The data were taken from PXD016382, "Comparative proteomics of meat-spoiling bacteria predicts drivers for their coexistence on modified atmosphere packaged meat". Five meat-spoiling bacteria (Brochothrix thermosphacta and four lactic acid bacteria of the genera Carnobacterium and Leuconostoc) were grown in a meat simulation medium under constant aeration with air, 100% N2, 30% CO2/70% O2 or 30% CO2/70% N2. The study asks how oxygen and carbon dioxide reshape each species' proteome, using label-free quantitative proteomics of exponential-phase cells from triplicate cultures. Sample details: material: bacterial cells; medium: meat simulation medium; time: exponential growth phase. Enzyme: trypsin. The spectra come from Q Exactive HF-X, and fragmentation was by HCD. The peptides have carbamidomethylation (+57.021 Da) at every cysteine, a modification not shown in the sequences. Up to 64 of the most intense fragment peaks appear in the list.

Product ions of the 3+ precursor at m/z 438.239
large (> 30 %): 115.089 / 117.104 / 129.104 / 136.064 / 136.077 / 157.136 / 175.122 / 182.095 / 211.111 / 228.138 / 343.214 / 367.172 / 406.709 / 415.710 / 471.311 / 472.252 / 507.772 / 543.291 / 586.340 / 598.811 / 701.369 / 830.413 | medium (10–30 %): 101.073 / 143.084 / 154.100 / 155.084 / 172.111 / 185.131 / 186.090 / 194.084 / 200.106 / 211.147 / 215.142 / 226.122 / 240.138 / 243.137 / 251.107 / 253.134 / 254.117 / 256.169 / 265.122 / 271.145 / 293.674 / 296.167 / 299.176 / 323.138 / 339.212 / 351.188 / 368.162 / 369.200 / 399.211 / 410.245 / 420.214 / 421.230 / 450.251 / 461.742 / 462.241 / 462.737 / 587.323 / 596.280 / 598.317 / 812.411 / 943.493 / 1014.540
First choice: VQAALEN[+0.9840]DKPAR
Estimated confidence: 0.99
Modified residues: deamidation on N7
Chemical formula: C55H93N17O20
Intensity explained: 61%
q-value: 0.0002
From protein: Ribosome-binding ATPase YchF (engD, A0A1D2KFK5)
Organism: Brochothrix thermosphacta
Measured neutral mass: 1311.695 Da
Order not fixed by the main ion series: V1-Q2, P10-A11
Ion assignments: {"y1": 175.122, "y3": 343.214, "y3++": 172.111, "y4": 471.311, "y5": 586.340, "y5++": 293.674, "y6": 701.369, "y6++": 351.188, "y7": 830.413, "y7++": 415.710, "y8": 943.493, "y8++": 472.252, "y9": 1014.540, "y9++": 507.772, "y10++": 543.291, "b2": 228.138, "b3": 299.176, "y7-H2O++": 406.709, "y11-H2O++": 598.317, "y11-NH3++": 598.811, "b2-NH3": 211.111, "int(AA-CO)": 115.089, "int(AA)": 143.084, "int(AL-CO)": 157.136, "int(AL)": 185.131, "int(QA)": 200.106, "int(LE-CO)": 215.142, "int(LE)": 243.137, "int(AAL)": 256.169, "int(QAA)": 271.145, "imm(Q)": 101.073}